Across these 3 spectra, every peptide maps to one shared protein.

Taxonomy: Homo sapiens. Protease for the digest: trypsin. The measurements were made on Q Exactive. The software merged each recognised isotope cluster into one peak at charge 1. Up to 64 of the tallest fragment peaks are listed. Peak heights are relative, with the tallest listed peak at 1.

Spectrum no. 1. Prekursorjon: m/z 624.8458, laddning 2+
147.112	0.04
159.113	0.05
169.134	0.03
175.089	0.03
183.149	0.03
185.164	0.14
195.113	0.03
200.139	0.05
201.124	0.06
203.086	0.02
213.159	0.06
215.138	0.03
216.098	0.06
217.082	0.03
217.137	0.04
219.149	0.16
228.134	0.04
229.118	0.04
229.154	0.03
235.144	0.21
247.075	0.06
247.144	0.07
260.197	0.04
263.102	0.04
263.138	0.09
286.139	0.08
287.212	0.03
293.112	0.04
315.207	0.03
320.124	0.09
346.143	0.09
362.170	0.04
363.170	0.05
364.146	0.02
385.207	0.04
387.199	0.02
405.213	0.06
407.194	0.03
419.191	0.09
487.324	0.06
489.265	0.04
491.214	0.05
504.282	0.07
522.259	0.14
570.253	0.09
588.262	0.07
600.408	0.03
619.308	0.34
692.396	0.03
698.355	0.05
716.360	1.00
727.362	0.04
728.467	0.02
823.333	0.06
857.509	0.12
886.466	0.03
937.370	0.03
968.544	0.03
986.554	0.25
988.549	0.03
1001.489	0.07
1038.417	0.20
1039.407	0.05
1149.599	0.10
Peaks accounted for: y1+ (147.11), y2+ (260.20), y4+ (487.32), y5+ (600.41), y6+ (728.47), y7+ (857.51), y8+ (986.55), b2+ (263.14), y8-H2O+ (968.54), a2+ (235.14)
ID: VYEEQINILK
Chance of being right: 0.99

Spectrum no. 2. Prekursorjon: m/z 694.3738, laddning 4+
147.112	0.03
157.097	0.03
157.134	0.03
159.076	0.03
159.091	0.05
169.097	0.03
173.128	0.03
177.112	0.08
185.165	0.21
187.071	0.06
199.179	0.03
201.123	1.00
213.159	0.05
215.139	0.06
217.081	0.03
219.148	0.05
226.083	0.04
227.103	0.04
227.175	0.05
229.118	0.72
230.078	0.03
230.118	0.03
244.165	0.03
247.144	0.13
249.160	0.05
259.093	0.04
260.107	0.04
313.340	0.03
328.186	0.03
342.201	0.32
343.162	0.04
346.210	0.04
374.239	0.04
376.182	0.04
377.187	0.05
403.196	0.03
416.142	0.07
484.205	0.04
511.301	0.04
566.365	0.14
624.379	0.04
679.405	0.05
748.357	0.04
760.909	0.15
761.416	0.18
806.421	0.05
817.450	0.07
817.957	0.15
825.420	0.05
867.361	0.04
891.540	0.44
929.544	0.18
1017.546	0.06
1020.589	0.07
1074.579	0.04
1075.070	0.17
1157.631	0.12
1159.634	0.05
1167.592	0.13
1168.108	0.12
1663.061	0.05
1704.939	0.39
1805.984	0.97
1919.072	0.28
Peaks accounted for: y1+ (147.11), y3+ (374.24), y4+ (511.30), y5+ (624.38), y8+ (891.54), y9+ (1020.59), y10+ (1157.63), y13++ (760.91), y14++ (817.45), y15+ (1704.94), y16+ (1805.98), y17+ (1919.07), y18++ (1017.55), y19++ (1074.58), y21++ (1167.59), b2+ (229.12), b3+ (342.20), a2+ (201.12), int VG (157.10), int GE-CO (159.08), int PA (169.10), int LV-CO (185.17), int GE (187.07), int IL-CO (199.18), int LV (213.16), int LT (215.14), int EP (227.10), int IL (227.18), int ND (230.08), int NDL (343.16), int GEND (416.14), y13++ 13C (761.42)
ID: DILVGENDLTALSYLHEPAVLHNLK
Chance of being right: 0.99

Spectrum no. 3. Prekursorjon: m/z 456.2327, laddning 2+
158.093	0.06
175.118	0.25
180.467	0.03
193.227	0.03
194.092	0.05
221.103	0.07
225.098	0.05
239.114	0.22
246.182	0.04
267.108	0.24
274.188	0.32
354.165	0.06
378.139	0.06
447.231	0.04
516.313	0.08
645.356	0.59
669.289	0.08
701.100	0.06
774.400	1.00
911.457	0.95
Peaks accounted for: y1+ (175.12), y2+ (274.19), y4+ (516.31), y5+ (645.36), y6+ (774.40), b2+ (267.11), y1-NH3+ (158.09), b3-H2O+ (378.14), a2+ (239.11), precursor-H2O++ (447.23), precursor+ (911.46)
ID: HEELEVR
Chance of being right: 0.99

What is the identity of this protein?
Unconventional myosin-Vb (MYO5B, Q9ULV0).